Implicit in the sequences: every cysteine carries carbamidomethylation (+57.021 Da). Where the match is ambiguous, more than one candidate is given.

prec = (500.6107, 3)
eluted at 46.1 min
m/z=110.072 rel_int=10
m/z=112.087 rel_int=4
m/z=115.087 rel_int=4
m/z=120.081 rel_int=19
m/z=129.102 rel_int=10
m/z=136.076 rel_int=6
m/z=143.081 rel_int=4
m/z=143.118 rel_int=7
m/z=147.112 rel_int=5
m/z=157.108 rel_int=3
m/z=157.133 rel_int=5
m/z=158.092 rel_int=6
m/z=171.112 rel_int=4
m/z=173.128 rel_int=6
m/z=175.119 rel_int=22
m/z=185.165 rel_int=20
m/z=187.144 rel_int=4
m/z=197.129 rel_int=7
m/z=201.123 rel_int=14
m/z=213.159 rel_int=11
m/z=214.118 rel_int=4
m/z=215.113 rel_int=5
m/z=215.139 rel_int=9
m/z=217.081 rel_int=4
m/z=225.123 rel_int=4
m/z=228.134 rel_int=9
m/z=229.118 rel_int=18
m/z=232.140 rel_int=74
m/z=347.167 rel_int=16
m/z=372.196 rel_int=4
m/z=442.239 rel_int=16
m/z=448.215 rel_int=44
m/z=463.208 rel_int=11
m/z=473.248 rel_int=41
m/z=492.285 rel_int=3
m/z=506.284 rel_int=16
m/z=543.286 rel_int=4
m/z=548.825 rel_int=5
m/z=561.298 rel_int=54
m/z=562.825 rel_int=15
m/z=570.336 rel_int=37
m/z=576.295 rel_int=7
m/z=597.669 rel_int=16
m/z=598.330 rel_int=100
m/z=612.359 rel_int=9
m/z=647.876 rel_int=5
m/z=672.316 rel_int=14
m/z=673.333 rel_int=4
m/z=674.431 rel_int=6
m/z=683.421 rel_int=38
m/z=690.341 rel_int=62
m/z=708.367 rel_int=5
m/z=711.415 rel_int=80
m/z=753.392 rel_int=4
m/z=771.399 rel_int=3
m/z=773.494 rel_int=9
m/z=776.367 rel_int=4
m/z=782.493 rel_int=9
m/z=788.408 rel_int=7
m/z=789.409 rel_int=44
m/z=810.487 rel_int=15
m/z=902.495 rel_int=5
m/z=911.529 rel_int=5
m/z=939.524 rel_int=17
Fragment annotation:
y1 +R	175.119
y2 +G	232.140
y3 +D	347.167
y4 +T	448.215
y5 +L	561.298
y6 +E	690.341
y7 +V	789.409
y8 +I	902.495
b4	442.239
b6 +GV	598.330
b7 +I	711.415
b8 +V	810.487
b9 +E	939.524
y1-18	157.108
y1-17	158.092
y2-17	215.113
y5-18	543.286
y7-18	771.399
a6	570.336
a7	683.421
a8	782.493
a9	911.529
int. IG-28	143.118
int. IG	171.112
int. VI-28	185.165
int. LT-28	187.144
int. LT-18	197.129
int. VE-28	201.123
int. VI	213.159
int. LT	215.139
int. TD	217.081
int. VE	229.118
imm R-17	112.087
Interpretation: RIGDGVIVELTDGR [very strong]
Mods: none
Molecular formula: C63H110N20O22
Theoretical neutral mass: 1498.8104 Da
Precursor mass error: -0.1 ppm
Intensity explained: 74%
Taxon: Frankia alni
Observed mass: 1498.810 Da
Residues whose order the peaks leave open: R1-D4, G5-V6

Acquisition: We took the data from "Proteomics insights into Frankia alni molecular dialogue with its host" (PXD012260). Taxonomy: Frankia alni ACN14a. Proteomic profiling of the nitrogen-fixing actinobacterium Frankia alni ACN14a to define proteins involved in its molecular dialogue with its actinorhizal plant host. Proteins were digested with trypsin. Measured on Q Exactive.